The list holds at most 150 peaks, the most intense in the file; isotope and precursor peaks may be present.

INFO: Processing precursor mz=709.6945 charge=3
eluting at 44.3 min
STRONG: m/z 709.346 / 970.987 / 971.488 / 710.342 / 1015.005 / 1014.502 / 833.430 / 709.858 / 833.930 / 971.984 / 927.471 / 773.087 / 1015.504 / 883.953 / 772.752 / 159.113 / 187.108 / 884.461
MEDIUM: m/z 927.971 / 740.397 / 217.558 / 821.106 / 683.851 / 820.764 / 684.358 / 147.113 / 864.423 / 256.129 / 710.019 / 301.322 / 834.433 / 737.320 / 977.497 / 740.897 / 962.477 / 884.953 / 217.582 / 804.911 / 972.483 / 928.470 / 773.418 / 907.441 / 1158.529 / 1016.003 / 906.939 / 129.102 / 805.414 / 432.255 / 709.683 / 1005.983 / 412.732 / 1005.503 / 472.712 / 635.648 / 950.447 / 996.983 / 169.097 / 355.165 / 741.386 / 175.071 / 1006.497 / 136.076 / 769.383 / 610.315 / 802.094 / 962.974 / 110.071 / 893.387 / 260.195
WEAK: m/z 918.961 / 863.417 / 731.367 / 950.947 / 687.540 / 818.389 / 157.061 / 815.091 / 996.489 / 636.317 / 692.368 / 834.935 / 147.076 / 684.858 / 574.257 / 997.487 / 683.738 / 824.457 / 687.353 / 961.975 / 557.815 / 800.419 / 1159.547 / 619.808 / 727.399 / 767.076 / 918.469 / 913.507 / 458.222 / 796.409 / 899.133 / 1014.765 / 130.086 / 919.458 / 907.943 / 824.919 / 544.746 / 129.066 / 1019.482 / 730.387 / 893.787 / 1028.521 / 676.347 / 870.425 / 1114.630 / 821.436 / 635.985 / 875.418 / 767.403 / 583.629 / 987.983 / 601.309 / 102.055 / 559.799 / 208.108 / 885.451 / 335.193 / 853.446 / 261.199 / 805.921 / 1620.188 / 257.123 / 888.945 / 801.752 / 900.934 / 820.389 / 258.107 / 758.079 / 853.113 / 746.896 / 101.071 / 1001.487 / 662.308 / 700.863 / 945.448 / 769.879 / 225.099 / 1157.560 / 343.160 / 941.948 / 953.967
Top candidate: VSSSTGEIFTTSNRIDREK
Conf.: 99%
Other contenders: -
PTMs: none
Calculated mass: 2126.0604 Da
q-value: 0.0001
Protein's organism: Mus musculus
Observed mass: 2126.062 Da
What each peak is: 102.06 [immonium E]; 129.10 [y1-H2O]; 130.09 [y1-NH3]; 147.08 [int(SS-CO)]; 147.11 [y1]; 157.06 [int(SS-H2O)]; 159.11 [a2]; 169.10 [b2-H2O]; 175.07 [int(SS)]; 187.11 [b2]; 256.13 [b3-H2O]; 343.16 [b4-H2O]; 432.26 [y3]; 559.80 [y9²⁺]; 683.85 [y11²⁺]; 684.36 [y11²⁺+i]; 684.86 [y11²⁺+2i]; 740.40 [y12²⁺]; 740.90 [y12²⁺+i]; 796.41 [y13-NH3²⁺]; 824.92 [y14-NH3²⁺]; 833.43 [y14²⁺]; 833.93 [y14²⁺+i]; 834.43 [y14²⁺+2i]; 834.94 [y14²⁺+3i]; 883.95 [y15²⁺]; 884.46 [y15²⁺+i]; 918.47 [y16-H2O²⁺]; 918.96 [y16-NH3²⁺]; 919.46 [y16-NH3²⁺+i]; 927.47 [y16²⁺]; 927.97 [y16²⁺+i]; 928.47 [y16²⁺+2i]; 961.98 [y17-H2O²⁺]; 962.48 [y17-NH3²⁺]; 962.97 [y17-NH3²⁺+i]; 970.99 [y17²⁺]; 971.49 [y17²⁺+i]; 971.98 [y17²⁺+2i]; 972.48 [y17²⁺+3i]; 1005.50 [y18-H2O²⁺]; 1005.98 [y18-NH3²⁺]; 1014.50 [y18²⁺]; 1015.01 [y18²⁺+i]; 1015.50 [y18²⁺+2i]; 1016.00 [y18²⁺+3i]

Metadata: Taxon: Mus musculus. Conditions of this sample: strain: C57BL/10J; extract: SDS lysate, MED FASP LysC and trypsin digest. The protease here was trypsin. The spectra come from Q Exactive HF, and fragmentation was by HCD.